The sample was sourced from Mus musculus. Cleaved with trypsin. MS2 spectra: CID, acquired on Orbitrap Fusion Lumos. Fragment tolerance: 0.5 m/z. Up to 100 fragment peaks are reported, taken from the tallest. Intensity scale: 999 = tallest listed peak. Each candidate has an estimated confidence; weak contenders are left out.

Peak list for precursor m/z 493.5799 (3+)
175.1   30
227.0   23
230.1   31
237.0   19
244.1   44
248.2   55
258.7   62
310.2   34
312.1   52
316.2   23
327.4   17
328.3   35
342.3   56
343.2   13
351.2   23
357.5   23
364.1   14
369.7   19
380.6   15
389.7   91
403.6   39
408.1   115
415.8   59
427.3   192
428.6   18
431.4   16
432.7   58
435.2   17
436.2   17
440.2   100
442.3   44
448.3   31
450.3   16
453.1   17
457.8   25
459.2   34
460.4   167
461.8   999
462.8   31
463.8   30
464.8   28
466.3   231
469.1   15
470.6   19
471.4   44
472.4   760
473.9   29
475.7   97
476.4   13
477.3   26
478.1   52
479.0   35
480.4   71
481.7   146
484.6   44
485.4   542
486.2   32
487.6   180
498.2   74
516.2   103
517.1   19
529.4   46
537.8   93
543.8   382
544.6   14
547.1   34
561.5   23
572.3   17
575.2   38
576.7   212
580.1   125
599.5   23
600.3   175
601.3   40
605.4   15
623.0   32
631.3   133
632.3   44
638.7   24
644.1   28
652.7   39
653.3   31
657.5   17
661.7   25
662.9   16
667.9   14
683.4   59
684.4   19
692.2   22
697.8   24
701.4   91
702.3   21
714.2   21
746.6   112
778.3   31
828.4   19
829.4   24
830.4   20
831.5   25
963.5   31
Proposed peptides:
1. [TMT6plex]-ELGATM[Oxidation]DGFHR (very high)
Mods: a TMT 6/10/11-plex tag on the N-terminus and oxidation on M6
Elemental formula: C60[13C]4H100N17[15N]O20S
Explained intensity: 29%
Bonds covered: 9 of 10
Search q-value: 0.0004
Species: Mus musculus
Precursor neutral mass: 1477.718 Da
Explained peaks: 175.1 is y1+, 312.1 is y2+, 316.2 is y5++, 389.7 is y6++, 440.2 is y7++, 459.2 is y3+, 472.4 is b2+, 475.7 is y8++, 487.6 is p-H2O+++, 516.2 is y4+, 517.1 is y4+ 13C, 529.4 is b3+, 600.3 is b4+, 601.3 is b4+ 13C, 631.3 is y5+, 632.3 is y5+ 13C, 683.4 is b5-H2O+, 684.4 is b5-H2O+ 13C, 701.4 is b5+, 702.3 is b5+ 13C, 778.3 is y6+, 963.5 is b7+